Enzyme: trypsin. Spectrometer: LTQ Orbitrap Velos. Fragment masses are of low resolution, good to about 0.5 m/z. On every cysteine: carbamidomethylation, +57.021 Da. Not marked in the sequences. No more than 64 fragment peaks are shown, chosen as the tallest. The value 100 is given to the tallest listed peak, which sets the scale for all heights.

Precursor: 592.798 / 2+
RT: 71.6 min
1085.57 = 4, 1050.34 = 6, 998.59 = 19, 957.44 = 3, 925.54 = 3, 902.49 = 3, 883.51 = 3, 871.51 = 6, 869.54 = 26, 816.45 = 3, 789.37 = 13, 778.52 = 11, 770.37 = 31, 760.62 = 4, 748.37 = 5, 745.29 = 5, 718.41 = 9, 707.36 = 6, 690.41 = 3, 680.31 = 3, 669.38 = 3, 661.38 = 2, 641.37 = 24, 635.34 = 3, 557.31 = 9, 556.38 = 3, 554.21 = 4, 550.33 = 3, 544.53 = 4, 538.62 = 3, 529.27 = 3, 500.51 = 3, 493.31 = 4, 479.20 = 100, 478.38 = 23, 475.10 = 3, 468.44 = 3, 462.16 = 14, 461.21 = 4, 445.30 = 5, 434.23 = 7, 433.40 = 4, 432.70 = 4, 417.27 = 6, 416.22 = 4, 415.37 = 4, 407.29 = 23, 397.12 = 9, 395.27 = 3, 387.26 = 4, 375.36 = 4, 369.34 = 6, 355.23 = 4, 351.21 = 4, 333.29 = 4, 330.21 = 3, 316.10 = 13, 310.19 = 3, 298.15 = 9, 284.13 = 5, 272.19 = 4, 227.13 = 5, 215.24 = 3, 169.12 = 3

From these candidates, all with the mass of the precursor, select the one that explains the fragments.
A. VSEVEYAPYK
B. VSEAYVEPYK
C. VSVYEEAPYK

Answer A: VSEVEYAPYK.

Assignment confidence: almost certain, 99%
Ions assigned: 169.12 (b_2-H2O), 298.15 (b_3-H2O), 310.19 (y_2), 316.10 (b_3), 387.26 (a_4), 397.12 (b_4-H2O), 407.29 (y_3), 415.37 (b_4), 461.21 (y_4-NH3), 478.38 (y_4), 641.37 (y_5), 707.36 (b_6), 770.37 (y_6), 778.52 (b_7), 869.54 (y_7), 998.59 (y_8), 1085.57 (y_9)